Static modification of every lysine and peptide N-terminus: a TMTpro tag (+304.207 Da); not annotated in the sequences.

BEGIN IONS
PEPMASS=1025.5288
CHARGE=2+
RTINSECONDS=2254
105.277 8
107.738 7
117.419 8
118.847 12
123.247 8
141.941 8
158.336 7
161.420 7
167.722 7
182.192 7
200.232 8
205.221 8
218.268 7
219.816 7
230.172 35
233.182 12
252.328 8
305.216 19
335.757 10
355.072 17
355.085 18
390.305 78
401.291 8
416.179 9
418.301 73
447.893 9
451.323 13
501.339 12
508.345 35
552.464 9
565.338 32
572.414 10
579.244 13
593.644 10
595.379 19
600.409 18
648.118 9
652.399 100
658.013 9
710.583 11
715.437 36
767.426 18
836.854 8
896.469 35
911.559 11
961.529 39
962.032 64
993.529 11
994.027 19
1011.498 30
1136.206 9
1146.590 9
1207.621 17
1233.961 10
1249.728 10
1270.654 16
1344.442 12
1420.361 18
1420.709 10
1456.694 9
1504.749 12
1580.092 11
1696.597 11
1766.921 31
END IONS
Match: IM[+15.9949]VDM[+15.9949]LDEDGSGK (99%)
Formula: C73[13C]14H146N16[15N]4O31S2
Backbone bonds with an ion: 9 of 12
Protein's organism: Mus musculus
Neutral mass: 2049.043 Da
Fragment matches: [(305.216, "intact tag"), (390.305, "a1"), (418.301, "b1"), (451.323, "y1"), (501.339, "b2-64"), (508.345, "y2"), (565.338, "b2"), (595.379, "y3"), (600.409, "b3-64"), (652.399, "y4"), (715.437, "b4-64"), (767.426, "y5"), (896.469, "y6"), (993.529, "precursor-64^2"), (994.027, "precursor-64^2+i"), (1011.498, "y7"), (1207.621, "y9-64")]

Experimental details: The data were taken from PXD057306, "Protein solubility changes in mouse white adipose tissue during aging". The sample material stems from Mus musculus. Sample details: run type: fraction series; material: white adipose tissue; fraction: basic pH reverse phase fraction 19. Proteolysis: trypsin. Setup: Q Exactive HF, HCD.